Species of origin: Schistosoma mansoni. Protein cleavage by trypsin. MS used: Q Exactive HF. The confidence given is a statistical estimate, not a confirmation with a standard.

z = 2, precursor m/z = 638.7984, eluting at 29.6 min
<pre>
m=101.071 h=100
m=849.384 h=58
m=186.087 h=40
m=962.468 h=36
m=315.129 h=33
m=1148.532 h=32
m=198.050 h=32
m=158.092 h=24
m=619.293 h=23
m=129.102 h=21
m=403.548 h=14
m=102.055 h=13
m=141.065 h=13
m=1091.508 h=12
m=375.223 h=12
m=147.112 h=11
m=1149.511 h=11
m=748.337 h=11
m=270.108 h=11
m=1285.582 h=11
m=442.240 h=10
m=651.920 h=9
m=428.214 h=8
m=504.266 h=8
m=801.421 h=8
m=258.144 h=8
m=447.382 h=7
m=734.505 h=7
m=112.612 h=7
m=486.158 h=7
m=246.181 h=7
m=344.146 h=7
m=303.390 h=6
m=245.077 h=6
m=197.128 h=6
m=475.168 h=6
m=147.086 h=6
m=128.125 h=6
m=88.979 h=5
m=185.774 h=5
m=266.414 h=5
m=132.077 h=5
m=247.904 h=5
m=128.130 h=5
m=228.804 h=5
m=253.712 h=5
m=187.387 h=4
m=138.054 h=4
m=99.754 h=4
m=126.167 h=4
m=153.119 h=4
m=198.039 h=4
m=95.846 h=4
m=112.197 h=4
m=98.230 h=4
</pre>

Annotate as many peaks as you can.
m/z 101.071: a1+
m/z 102.055: immonium E
m/z 129.102: y1-H2O+
m/z 147.112: y1+
m/z 158.092: a2+
m/z 186.087: b2+
m/z 245.077: int(ED)
m/z 258.144: y2-H2O+
m/z 315.129: b3+
m/z 344.146: int(DEV)
m/z 375.223: y3+
m/z 428.214: b4+
m/z 475.168: int(TEDE)
m/z 504.266: y4+
m/z 619.293: y5+
m/z 748.337: y6+
m/z 849.384: y7+
m/z 962.468: y8+
m/z 1091.508: y9+
m/z 1148.532: y10+

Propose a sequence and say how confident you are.
#1 [Carbamidomethyl]-AGELTEDEVEK	high, 85%

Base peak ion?
Ion: a1+. m/z: 101.071. Corresponds to the first residue (A), charge 1+, minus CO.

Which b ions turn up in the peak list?
b2, b3 and b4.